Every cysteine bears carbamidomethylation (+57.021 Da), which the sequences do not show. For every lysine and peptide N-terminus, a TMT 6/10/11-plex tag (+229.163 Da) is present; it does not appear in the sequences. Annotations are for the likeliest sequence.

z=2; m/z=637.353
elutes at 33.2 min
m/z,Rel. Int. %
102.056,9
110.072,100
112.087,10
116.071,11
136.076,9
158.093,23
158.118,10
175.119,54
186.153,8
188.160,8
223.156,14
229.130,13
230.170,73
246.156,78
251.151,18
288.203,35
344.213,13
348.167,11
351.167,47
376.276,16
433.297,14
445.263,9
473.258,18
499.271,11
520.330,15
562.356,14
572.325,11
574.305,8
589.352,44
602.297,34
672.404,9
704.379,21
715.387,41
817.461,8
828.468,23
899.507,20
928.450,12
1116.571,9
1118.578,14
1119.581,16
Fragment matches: y1 at 175.119, y2 at 246.156, y6 at 672.404, b1 at 344.213, b2 at 473.258, b3 at 602.297, b4 at 715.387, b5 at 828.468, b6 at 899.507, y1-NH3 at 158.093, y2-NH3 at 229.130, a2 at 445.263, a3 at 574.305, immonium E at 102.056, immonium R-NH3 at 112.087, whole tag at 230.170
First choice: NEELLAEAR
Estimated confidence: secure
Molecular formula: C51[13C]4H93N14[15N]O19
From protein: Dystrophin-related protein 2 (Drp2, Q05AA6)
Protein's organism: Mus musculus
Observed mass: 1272.691 Da
Order taken from the database: none

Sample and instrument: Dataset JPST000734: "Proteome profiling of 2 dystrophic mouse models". Sample source (organism): Mus musculus. Sample details: strain: C57BL/6 background; material: tibialis anterior muscle; health: mixed: healthy and Duchenne muscular dystrophy models; time: 80 weeks of age; multiplexed genotypes: wild type, mdx, mdx52 (3 mice each); fraction: IEF fraction 29. enzyme=trypsin. For these measurements the instrument was Q Exactive and fragmentation was done by HCD.